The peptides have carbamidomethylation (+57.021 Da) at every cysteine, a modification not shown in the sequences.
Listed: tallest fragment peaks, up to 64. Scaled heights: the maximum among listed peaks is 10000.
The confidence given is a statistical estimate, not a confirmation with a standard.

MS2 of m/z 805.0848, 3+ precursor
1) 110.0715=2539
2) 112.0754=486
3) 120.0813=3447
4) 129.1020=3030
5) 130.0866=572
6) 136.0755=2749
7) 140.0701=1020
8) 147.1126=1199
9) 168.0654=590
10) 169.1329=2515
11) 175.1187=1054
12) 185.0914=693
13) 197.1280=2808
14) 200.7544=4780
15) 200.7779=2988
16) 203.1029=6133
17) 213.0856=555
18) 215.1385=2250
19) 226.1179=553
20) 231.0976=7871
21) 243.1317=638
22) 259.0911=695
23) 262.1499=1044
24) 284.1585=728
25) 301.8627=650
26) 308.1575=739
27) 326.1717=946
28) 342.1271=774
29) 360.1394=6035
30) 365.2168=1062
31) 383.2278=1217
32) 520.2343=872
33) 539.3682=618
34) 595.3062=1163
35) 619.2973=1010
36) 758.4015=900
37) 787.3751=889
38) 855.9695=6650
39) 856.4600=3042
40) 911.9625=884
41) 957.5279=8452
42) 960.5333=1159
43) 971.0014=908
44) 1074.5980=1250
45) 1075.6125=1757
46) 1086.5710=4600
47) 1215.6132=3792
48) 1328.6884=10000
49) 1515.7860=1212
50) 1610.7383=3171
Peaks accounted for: 175.1187 -> y1; 262.1499 -> y2; 520.2343 -> y4; 619.2973 -> y5; 957.5279 -> y8; 1086.5710 -> y9; 1215.6132 -> y10; 1328.6884 -> y11; 855.9695 -> y15 2+; 971.0014 -> y17 2+; 231.0976 -> b2; 360.1394 -> b3; 911.9625 -> y16-NH3 2+; 213.0856 -> b2-H2O; 342.1271 -> b3-H2O; 203.1029 -> a2; 169.1329 -> PV-CO internal; 197.1280 -> PV internal; 215.1385 -> IT internal; 243.1317 -> EI internal; 259.0911 -> EE internal; 284.1585 -> PVS internal; 308.1575 -> EPV-H2O internal; 326.1717 -> EPV internal; 383.2278 -> PVSV internal
Proposed sequence: TEEITEPVSVIEEPLKVEESR
P(correct): 99%
PTMs: none | Elemental formula: C104H173N25O40 | Monoisotopic mass: 2412.2272 Da | Error: +2.2 ppm | Share of listed intensity explained: 64% | Bond coverage: 12 of 20 | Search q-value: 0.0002 | Taxon: Apis mellifera | Observed mass: 2412.233 Da

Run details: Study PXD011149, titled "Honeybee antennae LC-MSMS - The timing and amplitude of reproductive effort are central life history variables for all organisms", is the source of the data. Origin (species): Apis mellifera. Digestion was done with trypsin. Recorded on Q Exactive.